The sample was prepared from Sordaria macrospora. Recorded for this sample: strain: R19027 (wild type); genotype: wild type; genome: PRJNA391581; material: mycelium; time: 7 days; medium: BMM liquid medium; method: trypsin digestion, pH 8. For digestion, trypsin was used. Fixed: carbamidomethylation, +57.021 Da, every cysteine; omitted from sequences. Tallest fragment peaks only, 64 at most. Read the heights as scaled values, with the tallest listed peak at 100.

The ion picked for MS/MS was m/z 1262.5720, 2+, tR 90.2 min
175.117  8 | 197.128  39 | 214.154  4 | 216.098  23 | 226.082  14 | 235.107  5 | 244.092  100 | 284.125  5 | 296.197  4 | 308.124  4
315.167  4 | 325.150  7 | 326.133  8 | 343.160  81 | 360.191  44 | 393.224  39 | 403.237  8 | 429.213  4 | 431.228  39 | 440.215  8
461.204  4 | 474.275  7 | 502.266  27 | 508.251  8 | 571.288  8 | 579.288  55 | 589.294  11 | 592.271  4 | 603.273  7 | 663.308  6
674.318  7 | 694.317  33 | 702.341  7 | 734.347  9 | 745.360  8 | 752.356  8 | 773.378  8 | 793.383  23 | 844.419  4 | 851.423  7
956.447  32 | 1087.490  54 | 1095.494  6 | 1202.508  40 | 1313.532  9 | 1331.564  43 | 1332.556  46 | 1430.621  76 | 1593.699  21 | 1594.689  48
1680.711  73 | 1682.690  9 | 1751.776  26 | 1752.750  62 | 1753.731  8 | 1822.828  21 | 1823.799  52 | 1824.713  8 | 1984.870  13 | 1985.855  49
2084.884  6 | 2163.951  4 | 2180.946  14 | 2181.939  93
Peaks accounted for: 175.12 y1; 393.22 y3; 508.25 y4; 579.29 y5; 694.32 y6; 793.38 y7; 956.45 y8; 1087.49 y9; 1202.51 y10; 1331.56 y11; 1430.62 y12; 1593.70 y13; 1680.71 y14; 1751.78 y15; 1985.86 y17; 2181.94 y19; 244.09 b2; 343.16 b3; 440.22 b4; 702.34 b6; 773.38 b7; 844.42 b8; 1313.53 y11-18; 2163.95 y19-18; 226.08 b2-18; 325.15 b3-18; 326.13 b3-17; 216.10 a2; 315.17 a3; 197.13 VP internal; 235.11 YA internal; 296.20 VPV internal; 360.19 PVY internal; 431.23 PVYA internal; 502.27 PVYAA internal; 589.29 PVYAAS internal; 1332.56 y11 isotope
Ranking:
1. NEVPVYAASYVEDMYVDADFAR [99%]
PTMs: none
Molecular formula: C113H162N26O38S
Mass error: +1.2 ppm
Protein: AB hydrolase-1 domain-containing protein (SMACR_00373, A0A8S8ZJ94)
Residues: 421-442
Organism: Sordaria macrospora
Precursor neutral mass: 2523.129 Da